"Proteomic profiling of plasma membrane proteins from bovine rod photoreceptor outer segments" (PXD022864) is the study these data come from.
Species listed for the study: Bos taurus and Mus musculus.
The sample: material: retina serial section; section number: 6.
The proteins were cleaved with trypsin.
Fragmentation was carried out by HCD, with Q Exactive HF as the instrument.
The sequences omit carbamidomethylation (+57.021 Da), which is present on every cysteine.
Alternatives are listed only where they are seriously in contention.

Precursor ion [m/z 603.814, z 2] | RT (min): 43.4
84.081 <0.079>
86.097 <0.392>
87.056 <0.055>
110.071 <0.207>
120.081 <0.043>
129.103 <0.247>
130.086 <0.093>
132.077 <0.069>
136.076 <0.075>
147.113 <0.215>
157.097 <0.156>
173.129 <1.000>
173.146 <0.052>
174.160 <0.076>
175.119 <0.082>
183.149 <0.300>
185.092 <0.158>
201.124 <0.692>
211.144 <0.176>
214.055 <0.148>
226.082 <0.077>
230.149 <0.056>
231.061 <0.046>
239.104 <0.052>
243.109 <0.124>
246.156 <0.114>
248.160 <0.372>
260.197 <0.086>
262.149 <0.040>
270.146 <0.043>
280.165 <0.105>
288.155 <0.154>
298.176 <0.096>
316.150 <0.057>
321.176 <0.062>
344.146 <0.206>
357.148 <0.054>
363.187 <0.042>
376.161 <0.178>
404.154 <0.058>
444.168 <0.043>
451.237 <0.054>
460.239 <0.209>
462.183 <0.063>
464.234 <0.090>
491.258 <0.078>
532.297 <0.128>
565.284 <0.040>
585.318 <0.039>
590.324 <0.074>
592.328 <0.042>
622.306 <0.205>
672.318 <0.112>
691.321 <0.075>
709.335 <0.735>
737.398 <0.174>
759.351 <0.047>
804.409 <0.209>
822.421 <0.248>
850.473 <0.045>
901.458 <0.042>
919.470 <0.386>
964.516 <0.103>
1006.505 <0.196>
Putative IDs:
1. SLSPLSGTTDTK | 99%
Mods: none
Formula: C50H87N13O21
Explained intensity: 71%
Bond coverage: 10 of 11
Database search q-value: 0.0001
Species: Mus musculus
Ion assignments: 84.08 [imm. K-NH3]; 86.10 [imm. L/I]; 129.10 [y1-H2O]; 130.09 [y1-NH3]; 147.11 [y1]; 157.10 [internal SP-CO]; 173.13 [a2]; 183.15 [internal PL-CO]; 185.09 [internal SP]; 201.12 [b2]; 211.14 [internal PL]; 230.15 [y2-H2O]; 248.16 [y2]; 270.15 [b3-H2O]; 280.17 [internal LSP-H2O]; 288.16 [b3]; 298.18 [internal LSP]; 363.19 [y3]; 451.24 [y9-H2O++]; 460.24 [y9++]; 464.23 [y4]; 565.28 [y5]; 585.32 [b6]; 622.31 [y6]; 691.32 [y7-H2O]; 709.34 [y7]; 804.41 [y8-H2O]; 822.42 [y8]; 901.46 [y9-H2O]; 919.47 [y9]; 1006.51 [y10]